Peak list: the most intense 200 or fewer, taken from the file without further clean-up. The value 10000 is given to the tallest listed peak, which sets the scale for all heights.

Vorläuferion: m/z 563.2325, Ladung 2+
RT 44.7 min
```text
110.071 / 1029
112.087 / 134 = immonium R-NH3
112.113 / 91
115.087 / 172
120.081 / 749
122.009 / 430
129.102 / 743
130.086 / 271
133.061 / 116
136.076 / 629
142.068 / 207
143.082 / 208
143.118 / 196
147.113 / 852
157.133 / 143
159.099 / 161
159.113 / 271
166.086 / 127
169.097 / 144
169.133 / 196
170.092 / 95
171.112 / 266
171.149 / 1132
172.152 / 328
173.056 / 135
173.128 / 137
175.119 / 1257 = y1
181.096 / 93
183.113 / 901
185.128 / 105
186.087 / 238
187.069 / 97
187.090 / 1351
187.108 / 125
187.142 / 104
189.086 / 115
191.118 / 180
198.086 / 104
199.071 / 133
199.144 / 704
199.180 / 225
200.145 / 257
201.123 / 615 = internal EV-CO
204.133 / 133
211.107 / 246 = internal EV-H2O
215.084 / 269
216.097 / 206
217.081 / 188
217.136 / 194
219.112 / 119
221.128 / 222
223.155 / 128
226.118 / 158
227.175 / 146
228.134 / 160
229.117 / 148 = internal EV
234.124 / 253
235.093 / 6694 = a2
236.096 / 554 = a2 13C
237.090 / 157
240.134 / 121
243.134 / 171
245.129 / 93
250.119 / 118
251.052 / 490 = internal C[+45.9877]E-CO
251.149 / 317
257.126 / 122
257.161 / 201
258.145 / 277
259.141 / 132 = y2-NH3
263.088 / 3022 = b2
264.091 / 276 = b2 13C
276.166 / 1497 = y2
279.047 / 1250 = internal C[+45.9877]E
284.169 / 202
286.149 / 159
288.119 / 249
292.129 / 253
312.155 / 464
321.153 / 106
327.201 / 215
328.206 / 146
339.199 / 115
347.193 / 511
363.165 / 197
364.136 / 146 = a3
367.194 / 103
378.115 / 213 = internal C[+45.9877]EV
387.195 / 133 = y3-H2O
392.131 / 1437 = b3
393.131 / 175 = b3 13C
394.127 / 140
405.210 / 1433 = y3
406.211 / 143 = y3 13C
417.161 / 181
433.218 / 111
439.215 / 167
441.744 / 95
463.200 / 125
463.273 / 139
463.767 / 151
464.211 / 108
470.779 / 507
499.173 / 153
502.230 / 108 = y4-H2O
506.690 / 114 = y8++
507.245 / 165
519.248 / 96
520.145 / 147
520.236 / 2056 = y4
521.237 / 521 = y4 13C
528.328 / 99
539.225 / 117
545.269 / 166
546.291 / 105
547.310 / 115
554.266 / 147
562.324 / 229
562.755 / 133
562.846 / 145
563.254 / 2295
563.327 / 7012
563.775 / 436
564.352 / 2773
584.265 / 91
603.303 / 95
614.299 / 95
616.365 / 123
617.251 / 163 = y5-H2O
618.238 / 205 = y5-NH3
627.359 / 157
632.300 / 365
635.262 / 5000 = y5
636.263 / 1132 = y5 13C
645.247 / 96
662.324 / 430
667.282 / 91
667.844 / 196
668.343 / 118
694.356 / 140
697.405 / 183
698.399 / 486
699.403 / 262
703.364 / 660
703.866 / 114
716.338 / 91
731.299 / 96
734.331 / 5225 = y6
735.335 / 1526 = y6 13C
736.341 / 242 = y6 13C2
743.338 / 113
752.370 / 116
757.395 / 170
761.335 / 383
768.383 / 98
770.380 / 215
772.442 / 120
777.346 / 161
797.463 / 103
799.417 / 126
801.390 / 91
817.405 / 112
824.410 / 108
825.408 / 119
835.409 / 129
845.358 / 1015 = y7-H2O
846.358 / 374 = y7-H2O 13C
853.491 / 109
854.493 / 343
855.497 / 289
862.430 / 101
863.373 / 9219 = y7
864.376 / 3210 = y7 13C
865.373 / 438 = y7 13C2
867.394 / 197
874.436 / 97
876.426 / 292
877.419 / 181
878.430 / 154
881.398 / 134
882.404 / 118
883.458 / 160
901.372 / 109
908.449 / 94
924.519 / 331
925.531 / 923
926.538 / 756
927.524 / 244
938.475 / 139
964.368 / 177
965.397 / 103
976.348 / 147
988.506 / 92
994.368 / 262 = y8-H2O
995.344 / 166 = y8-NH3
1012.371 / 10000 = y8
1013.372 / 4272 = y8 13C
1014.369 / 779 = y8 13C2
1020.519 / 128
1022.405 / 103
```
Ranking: {"IC[+45.9877]EVDDETR": "secure"}
Modified residues: methylthio (MMTS) blocking on C2; Elemental formula: C43H72N12O19S2; Theoretical neutral mass: 1124.4478 Da; Error: +2.3 ppm; Matched intensity: 58%; Protein: Deoxynucleoside triphosphate triphosphohydrolase SAMHD1 (Samhd1, D3Z898); Taxon: Rattus norvegicus; Measured neutral mass: 1124.450 Da; Residues whose order the peaks leave open: none
Probably mixed in: GGAVAGSVAHILDSNHGK, charge 3, m/z 563.96; its peaks: 147.113 y1; 186.087 b3; 204.133 y2; 770.380 y7; 883.458 y8; 1020.519 y9

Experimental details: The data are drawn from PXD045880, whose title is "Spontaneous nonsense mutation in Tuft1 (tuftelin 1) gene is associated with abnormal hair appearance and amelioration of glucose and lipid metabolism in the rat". Sample source (organism): Rattus norvegicus. The sample: strain: BXH6 recombinant inbred; material: liver; genotype: Tuft1 nonsense mutant. Digest: trypsin. Spectra were acquired by HCD fragmentation; the instrument was Orbitrap Exploris 480.